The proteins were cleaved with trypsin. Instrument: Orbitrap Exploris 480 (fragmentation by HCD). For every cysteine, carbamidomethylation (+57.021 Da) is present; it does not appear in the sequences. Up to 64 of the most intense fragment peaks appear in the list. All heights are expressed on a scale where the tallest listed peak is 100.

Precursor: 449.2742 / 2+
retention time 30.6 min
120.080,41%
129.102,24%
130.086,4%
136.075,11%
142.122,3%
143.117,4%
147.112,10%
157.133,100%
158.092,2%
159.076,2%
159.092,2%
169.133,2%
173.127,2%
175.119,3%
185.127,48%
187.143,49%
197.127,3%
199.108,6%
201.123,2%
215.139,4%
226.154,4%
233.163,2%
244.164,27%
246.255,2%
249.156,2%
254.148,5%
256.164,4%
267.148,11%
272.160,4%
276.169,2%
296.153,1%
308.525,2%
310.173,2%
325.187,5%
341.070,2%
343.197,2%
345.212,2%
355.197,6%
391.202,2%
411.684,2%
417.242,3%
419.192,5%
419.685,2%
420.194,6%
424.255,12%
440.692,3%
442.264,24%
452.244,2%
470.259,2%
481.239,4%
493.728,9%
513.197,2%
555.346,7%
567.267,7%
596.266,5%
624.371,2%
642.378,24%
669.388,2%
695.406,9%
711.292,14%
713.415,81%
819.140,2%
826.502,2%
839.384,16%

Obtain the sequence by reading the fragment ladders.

Neutral precursor mass: 896.534 Da, from m/z 449.2742 at charge 2+.

y series, read from the C-terminus, beginning at water plus a proton (19.018):
y1 147.112: +128.094 = K
y2 244.164: +97.052 = P
y3 345.212: +101.048 = T
y4 442.264: +97.052 = P
y5 555.346: +113.082 = L/I
y6 642.378: +87.032 = S
y7 713.415: +71.037 = A
y8 826.502: +113.087 = L/I
Intact peptide (MH+) less the final y ion: 71.04 = A

The b series is read from the N-terminus and starts from a proton (1.007):
b2 185.127: +184.120 = a gap consistent with A + L/I
b3 256.164: +71.037 = A
b4 343.197: +87.033 = S

The peptide matched here is ALASLPTPK; its mass is calculated as 896.533 Da. The mass differences alone cannot distinguish L from I.

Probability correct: 99%
Peak assignments: y1-H2O at 129.102, y1-NH3 at 130.086, y1 at 147.112, a2 at 157.133, internal AS at 159.076, internal SL-CO at 173.127, b2 at 185.127, internal PT at 199.108, internal SL at 201.123, y2-H2O at 226.154, y2 at 244.164, internal LAS-H2O at 254.148, b3 at 256.164, internal LAS at 272.160, b4-H2O at 325.187, b4 at 343.197, y3 at 345.212, y4-H2O at 424.255, y4 at 442.264, y5 at 555.346, y6-H2O at 624.371, y6 at 642.378, y7-H2O at 695.406, y7 at 713.415, y8 at 826.502